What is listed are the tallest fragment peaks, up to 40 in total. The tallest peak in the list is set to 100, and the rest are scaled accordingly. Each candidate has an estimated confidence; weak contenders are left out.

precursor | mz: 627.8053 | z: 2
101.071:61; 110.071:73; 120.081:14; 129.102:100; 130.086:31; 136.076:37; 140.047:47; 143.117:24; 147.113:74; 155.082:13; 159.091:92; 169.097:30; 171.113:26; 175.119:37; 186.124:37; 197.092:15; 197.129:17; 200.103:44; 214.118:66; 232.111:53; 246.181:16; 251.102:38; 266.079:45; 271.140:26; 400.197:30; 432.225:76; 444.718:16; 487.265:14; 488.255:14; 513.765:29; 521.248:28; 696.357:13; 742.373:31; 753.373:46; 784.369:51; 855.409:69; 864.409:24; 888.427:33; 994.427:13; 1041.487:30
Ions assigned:
y1-H2O: 129.102
Imm-W: 159.091
y4: 432.225
y1: 147.113
Imm-H: 110.071
y8: 855.409
b2: 214.118
y7: 784.369
a2: 186.124
y1-NH3: 130.086
b3: 400.197
y9: 1041.487
y9^2: 521.248
b2-NH3: 197.092
internal PG: 155.082
ID: VNWATNHPGMK [firm, 99%]
Mods: none
Chemical formula: C55H83N17O15S
Cleavages seen: 5 of 10
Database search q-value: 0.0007
Protein match: RRM domain-containing protein (NEMVEDRAFT_v1g133070, A7SUY1)
Organism: Nematostella vectensis
Neutral mass: 1253.596 Da
Order not fixed by the main ion series: V1-N2, T5-H7, P8-M10

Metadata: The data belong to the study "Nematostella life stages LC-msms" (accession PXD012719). The origin of the sample is Nematostella vectensis. Digestion of the proteins employed trypsin. Data were collected with HCD fragmentation on Q Exactive.